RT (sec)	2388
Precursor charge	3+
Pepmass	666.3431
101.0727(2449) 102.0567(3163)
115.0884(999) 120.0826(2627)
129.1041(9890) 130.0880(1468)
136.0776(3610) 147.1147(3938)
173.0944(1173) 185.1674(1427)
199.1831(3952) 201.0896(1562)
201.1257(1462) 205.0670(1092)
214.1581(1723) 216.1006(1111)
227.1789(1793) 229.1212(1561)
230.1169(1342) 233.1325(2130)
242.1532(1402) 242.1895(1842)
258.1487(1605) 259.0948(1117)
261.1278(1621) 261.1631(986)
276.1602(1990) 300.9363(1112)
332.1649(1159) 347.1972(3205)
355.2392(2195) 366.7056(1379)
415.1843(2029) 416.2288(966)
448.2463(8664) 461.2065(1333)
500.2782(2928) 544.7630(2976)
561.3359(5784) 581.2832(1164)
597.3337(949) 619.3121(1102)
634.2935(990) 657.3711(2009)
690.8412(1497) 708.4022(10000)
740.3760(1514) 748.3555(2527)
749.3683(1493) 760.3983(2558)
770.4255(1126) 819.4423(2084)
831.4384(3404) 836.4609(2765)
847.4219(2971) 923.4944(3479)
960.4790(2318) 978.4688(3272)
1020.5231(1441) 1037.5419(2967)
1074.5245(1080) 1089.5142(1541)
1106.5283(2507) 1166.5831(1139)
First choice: IKEEPYAENSQFITAEK, secure, 99%
PTMs: none
Calculated mass: 1995.9789 Da
Intensity explained: 69%
Cleavages seen: 14 of 16
Source protein: S9 family serine peptidase (CKN69_03205, A0A2R7ZQP2)
Location: 214-230
Species: Carnobacterium divergens
Fragment assignments: [(708.4022, "y6"), (129.1041, "y1-H2O"), (448.2463, "y4"), (561.3359, "y5"), (147.1147, "y1"), (136.0776, "imm. Y"), (923.4944, "y8"), (831.4384, "b7"), (347.1972, "y3"), (102.0567, "imm. E"), (1037.5419, "y9"), (500.2782, "b4"), (836.4609, "y7"), (120.0826, "imm. F"), (760.3983, "b6"), (101.0727, "imm. Q"), (960.4790, "b8"), (233.1325, "int PY-CO"), (819.4423, "y7-NH3"), (276.1602, "y2"), (242.1895, "b2"), (261.1278, "int PY"), (258.1487, "y2-H2O"), (201.0896, "int AE"), (740.3760, "y13-H2O++"), (749.3683, "y13++"), (130.0880, "y1-NH3"), (461.2065, "int EPYA"), (173.0944, "int TA"), (581.2832, "b10++"), (332.1649, "int PYA"), (1166.5831, "y10"), (259.0948, "int EE"), (216.1006, "int SQ"), (619.3121, "y11++"), (1074.5245, "b9"), (261.1631, "int FI"), (597.3337, "b5")]

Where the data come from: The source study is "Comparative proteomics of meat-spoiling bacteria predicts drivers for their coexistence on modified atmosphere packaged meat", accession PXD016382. Sample conditions: material: bacterial cells; medium: meat simulation medium; time: exponential growth phase. The digesting enzyme was trypsin. MS/MS on Q Exactive HF-X, fragmentation by HCD.